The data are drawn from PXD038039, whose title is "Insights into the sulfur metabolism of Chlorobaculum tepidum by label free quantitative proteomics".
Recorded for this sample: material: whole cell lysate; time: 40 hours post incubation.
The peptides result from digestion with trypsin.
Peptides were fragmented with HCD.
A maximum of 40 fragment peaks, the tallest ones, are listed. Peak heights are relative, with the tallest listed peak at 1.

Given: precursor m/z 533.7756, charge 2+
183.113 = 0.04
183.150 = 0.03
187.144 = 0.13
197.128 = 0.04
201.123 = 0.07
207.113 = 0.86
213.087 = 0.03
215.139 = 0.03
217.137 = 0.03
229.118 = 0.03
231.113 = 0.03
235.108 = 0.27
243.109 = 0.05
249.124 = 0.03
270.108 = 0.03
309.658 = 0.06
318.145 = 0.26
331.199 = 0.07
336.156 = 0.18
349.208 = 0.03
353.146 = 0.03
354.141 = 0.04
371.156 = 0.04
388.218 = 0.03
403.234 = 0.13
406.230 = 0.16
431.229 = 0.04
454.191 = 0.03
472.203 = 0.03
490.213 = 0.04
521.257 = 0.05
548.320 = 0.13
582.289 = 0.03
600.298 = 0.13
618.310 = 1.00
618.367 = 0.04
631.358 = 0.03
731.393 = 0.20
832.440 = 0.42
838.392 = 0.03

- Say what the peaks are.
  349.21 = y3 +TTK, 406.23 = y4 +G, 521.26 = y5 +D, 618.31 = y6 +P, 309.66 = y6++, 731.39 = y7 +L, 832.44 = y8 +T, 235.11 = b2 +SF, 336.16 = b3 +T, 331.20 = y3-H2O, 388.22 = y4-H2O, 600.30 = y6-H2O, 318.15 = b3-H2O, 431.23 = b4-H2O, 207.11 = a2, 187.14 = int(TL-CO), 197.13 = int(TL-H2O), 213.09 = int(PD), 215.14 = int(TL), 231.11 = int(FT-H2O), 249.12 = int(FT), 270.11 = int(PDG), 371.16 = int(PDGT), 472.20 = int(PDGTT)

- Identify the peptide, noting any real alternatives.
  SFTLPDGTTK
ID confidence: 99%